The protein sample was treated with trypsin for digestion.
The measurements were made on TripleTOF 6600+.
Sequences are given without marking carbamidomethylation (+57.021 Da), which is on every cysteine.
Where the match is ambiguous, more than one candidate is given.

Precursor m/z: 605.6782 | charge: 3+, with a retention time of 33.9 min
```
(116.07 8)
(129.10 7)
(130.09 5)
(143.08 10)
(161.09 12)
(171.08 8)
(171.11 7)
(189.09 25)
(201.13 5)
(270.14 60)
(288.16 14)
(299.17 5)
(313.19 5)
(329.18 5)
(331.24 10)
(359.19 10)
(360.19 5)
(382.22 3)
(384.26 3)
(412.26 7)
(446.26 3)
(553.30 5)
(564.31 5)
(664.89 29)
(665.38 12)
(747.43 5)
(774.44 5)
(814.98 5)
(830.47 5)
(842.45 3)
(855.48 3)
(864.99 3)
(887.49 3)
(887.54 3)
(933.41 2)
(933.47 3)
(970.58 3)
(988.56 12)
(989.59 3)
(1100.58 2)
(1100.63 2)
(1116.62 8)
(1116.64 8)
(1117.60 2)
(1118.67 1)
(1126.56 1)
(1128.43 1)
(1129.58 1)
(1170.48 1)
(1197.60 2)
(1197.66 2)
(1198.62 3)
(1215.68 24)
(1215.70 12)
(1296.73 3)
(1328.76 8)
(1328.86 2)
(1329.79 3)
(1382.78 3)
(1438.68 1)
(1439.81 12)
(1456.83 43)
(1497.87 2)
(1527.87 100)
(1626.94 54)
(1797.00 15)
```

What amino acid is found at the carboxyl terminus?
Lysine, K.

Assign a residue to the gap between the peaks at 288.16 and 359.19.
The step is 71.03; alanine (A) has residue mass 71.04 and matches it.

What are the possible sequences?
STVAQLVQTLEKADALK 0.99

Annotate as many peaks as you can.
331.24 is y3 | 446.26 is y4 | 774.44 is y7 | 887.54 is y8 | 988.56 is y9 | 1116.62 is y10 | 1215.70 is y11 | 1328.76 is y12 | 664.89 is y12^2+ | 1456.83 is y13 | 1527.87 is y14 | 1626.94 is y15 | 189.09 is b2 | 288.16 is b3 | 359.19 is b4 | 129.10 is y1-H2O | 130.09 is y1-NH3 | 970.58 is y9-H2O | 1197.66 is y11-H2O | 1439.81 is y13-NH3 | 855.48 is y16-H2O^2+ | 171.08 is b2-H2O | 270.14 is b3-H2O | 161.09 is a2 | 299.17 is internal-VAQ | 313.19 is internal-AQL | 329.18 is internal-VQT

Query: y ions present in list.
y3, y4, y7, y8, y9, y10, y11, y12, y13, y14 and y15.